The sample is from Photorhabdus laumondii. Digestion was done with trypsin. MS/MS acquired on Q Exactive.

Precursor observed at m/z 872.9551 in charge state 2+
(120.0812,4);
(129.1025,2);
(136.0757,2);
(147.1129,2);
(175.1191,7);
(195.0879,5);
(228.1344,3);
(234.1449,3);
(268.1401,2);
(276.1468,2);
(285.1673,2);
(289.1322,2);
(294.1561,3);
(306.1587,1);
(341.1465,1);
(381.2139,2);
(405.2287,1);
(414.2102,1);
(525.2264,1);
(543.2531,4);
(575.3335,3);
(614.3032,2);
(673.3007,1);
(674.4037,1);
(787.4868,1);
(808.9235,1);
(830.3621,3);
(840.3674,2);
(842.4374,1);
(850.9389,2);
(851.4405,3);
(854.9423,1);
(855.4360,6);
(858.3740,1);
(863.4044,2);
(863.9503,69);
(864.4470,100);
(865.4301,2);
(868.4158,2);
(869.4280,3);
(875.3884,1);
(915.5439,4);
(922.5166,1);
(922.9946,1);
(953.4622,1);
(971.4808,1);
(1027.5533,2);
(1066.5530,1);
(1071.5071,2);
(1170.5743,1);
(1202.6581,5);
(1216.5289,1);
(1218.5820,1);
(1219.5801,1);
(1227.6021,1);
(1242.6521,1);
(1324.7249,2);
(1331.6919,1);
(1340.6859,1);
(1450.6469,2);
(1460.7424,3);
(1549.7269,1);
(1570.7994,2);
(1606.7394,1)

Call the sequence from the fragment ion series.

The 2+ precursor ion, m/z 872.9551, has neutral mass 1743.896 Da.

With water plus a proton (19.018) as the starting point, the y ladder from the C-terminus reads:
y1 175.1191: +156.1013 = R
y2 306.1587: +131.0396 = M
y3 405.2287: +99.0700 = V
y5 575.3335: +170.1048 = possibly A + V, or G + L/I
y6 674.4037: +99.0702 = V
y7 787.4868: +113.0831 = L/I
y8 915.5439: +128.0571 = Q
y? 1202.6581: +287.1142 = possibly T + W
y? 1331.6919: +129.0338 = E
y? 1460.7424: +129.0505 = E
Spacing between the final y ion and MH+: 284.16 = possibly Q + R

b series, N-terminal end first, starting from the mass of a proton (1.007):
b2 285.1673: +284.1600 = possibly Q + R
b3 414.2102: +129.0429 = E
b4 543.2531: +129.0429 = E
b? 830.3621: +287.1090 = possibly T + W
b? 1071.5071: +241.1450 = possibly L/I + Q
b? 1170.5743: +99.0672 = V
b? 1227.6021: +57.0278 = G
b? 1340.6859: +113.0838 = L/I
b? 1570.7994: +230.1135 = possibly M + V
Last b -> MH+ - H2O (whole peptide): 156.09 = R

So far the sequence reads [284.1600 Da]EE[287.1090 Da]QLVGLVMR, with masses in place of the unread parts. L = Leu or Ile.

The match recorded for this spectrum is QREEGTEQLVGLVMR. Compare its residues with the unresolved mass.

284.1600: QR, 284.160 by calculation
287.1090: GTE, 287.112 by calculation
Total: 1743.894 Da calculated, 1743.896 Da from the precursor.

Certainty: 0.99
Labelled peaks: 175.1191 y1; 268.1401 b2-NH3; 285.1673 b2; 289.1322 y2-NH3; 306.1587 y2; 405.2287 y3; 414.2102 b3; 543.2531 b4; 575.3335 y5; 614.3032 b11++; 674.4037 y6; 787.4868 y7; 808.9235 y14++; 830.3621 b7; 863.9503 precursor-H2O++; 864.4470 precursor-NH3++; 915.5439 y8; 1027.5533 y9-NH3; 1071.5071 b9; 1170.5743 b10; 1202.6581 y11; 1227.6021 b11; 1331.6919 y12; 1340.6859 b12; 1460.7424 y13; 1570.7994 b14
Further peaks fit a co-eluting peptide: HGVC(cam)AFTTPDQFFSK, 2+, precursor 871.40. Ions: 147.1129 y1; 195.0879 b2; 234.1449 y2; 294.1561 b3; 381.2139 y3; 525.2264 b5; 868.4158 y7